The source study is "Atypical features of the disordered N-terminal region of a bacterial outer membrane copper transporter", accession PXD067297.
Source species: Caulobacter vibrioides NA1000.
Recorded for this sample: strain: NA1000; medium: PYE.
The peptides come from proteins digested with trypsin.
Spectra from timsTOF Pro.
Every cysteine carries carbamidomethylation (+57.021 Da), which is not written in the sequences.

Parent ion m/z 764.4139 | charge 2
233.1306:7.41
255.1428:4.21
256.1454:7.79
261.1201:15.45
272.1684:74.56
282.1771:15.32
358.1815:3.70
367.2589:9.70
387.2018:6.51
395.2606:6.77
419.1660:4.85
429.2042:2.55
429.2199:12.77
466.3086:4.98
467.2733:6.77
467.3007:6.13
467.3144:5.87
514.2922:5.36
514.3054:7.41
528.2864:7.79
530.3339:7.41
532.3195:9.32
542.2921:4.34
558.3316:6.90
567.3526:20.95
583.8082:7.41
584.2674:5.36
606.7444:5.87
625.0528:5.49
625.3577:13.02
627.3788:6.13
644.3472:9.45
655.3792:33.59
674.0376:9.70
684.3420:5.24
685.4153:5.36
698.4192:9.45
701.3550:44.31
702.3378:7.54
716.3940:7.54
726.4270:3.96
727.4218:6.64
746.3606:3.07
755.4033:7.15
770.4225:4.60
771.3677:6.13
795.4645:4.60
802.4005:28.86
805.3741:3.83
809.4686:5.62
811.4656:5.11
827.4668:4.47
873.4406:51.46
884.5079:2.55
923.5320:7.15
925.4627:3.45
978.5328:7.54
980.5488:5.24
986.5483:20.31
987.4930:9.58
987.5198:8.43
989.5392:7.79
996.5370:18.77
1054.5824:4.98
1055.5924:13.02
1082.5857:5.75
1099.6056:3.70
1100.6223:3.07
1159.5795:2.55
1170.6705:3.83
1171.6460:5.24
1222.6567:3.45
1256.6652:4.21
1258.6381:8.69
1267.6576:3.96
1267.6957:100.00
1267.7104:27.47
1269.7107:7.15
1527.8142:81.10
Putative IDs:
1. PYPAILATGGLSDPR (99%)
PTMs: none | Backbone bonds with an ion: 11 of 14 | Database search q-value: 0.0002 | Protein's organism: Caulobacter vibrioides | Measured neutral mass: 1526.813 Da | Order not shown by the fragments: P1-Y2, G10-L11, P14-R15
Fragment ions: 1267.6957 y13, 1527.8142 parent, 272.1684 y2, 873.4406 y9, 701.3550 y7, 655.3792 b6, 802.4005 y8, 567.3526 int PAILAT, 261.1201 b2, 625.3577 y13-H2O++, 429.2199 b4, 644.3472 y6, 698.4192 a7, 233.1306 a2, 755.4033 parent-H2O++, 387.2018 y3, 1082.5857 y11-NH3, 809.4686 b8-H2O, 684.3420 y7-NH3, 1054.5824 b11, 827.4668 b8, 542.2921 b5, 255.1428 y2-NH3, 1256.6652 b13, 726.4270 b7, 1170.6705 y12, 358.1815 b3, 1099.6056 y11